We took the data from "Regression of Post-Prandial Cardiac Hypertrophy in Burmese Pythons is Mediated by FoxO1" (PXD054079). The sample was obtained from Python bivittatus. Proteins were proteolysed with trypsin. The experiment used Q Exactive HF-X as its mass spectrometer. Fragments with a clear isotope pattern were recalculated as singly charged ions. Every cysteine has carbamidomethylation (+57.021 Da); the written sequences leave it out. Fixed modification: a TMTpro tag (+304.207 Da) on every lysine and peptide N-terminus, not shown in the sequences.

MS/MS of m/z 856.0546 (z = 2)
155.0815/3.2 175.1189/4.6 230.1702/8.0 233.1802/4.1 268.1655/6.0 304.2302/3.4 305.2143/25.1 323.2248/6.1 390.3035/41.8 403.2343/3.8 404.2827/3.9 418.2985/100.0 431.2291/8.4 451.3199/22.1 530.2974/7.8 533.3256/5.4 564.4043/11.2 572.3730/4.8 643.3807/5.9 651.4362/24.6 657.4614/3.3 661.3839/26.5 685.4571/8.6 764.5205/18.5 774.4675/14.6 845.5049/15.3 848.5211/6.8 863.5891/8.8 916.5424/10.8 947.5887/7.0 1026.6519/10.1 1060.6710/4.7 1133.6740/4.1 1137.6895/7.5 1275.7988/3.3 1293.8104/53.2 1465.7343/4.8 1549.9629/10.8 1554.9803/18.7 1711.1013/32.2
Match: IPGIYVLSLK 0.99
PTMs: only the fixed ones | Chemical formula: C70[13C]14H141N13[15N]4O19 | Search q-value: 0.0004 | From protein: Palmitoyl-protein thioesterase 1 (PPT1, A0A9F2QYA7) | Taxon: Python bivittatus | Neutral mass: 1710.095 Da | Order taken from the database: P2-G3
Peak identities: 155.0815 = internal-PG, 268.1655 = internal-PGI, 305.2143 = tag ion, 390.3035 = a1, 418.2985 = b1, 431.2291 = internal-PGIY, 451.3199 = y1, 530.2974 = internal-PGIYV, 564.4043 = y2, 572.3730 = b3, 643.3807 = internal-PGIYVL, 651.4362 = y3, 657.4614 = a4, 685.4571 = b4, 764.5205 = y4, 848.5211 = b5, 863.5891 = y5, 947.5887 = b6, 1026.6519 = y6, 1060.6710 = b7, 1275.7988 = y9-H2O, 1293.8104 = y9, 1711.1013 = prec